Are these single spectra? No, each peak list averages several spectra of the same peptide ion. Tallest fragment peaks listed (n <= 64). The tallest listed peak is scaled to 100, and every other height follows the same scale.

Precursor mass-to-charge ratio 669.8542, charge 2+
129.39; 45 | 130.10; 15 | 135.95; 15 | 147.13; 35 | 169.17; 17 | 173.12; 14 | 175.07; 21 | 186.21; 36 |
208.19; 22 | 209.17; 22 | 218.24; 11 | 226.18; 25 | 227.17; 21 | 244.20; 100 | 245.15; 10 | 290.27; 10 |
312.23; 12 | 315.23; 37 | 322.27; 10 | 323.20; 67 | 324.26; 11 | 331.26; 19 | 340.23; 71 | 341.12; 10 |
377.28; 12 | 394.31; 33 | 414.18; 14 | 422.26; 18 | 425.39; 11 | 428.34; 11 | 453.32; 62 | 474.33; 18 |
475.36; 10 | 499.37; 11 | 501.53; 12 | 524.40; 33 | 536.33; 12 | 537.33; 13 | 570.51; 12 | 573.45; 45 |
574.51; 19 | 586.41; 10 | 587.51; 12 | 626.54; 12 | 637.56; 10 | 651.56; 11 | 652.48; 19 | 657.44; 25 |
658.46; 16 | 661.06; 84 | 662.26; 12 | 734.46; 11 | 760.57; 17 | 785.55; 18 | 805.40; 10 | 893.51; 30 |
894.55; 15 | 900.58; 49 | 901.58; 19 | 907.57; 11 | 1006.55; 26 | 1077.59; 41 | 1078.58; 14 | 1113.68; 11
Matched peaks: 130.10 [y1-NH3], 147.13 [y1], 208.19 [b2-H2O], 226.18 [b2], 244.20 [y2], 312.23 [a3], 315.23 [y3], 322.27 [b3-H2O], 323.20 [b3-NH3], 340.23 [b3], 422.26 [b4-NH3], 428.34 [y4], 499.37 [y5], 536.33 [b5-H2O], 537.33 [b5-NH3], 570.51 [y6], 657.44 [y7], 661.06 [p-H2O^2+], 785.55 [y8], 893.51 [b9-H2O], 894.55 [b9-H2O M+1], 900.58 [y9], 901.58 [y9 M+1], 1006.55 [b10-H2O], 1077.59 [b11-H2O], 1113.68 [y11]
Assignment: QPNVDQSAALAPK
Confidence in the match: firm, 99%
Molecular formula: C57H95N17O20
Explained intensity: 53%

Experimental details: Sample from Zea mays. Precursor fragmentation: HCD. MS2 resolution: low (0.5 m/z tolerance).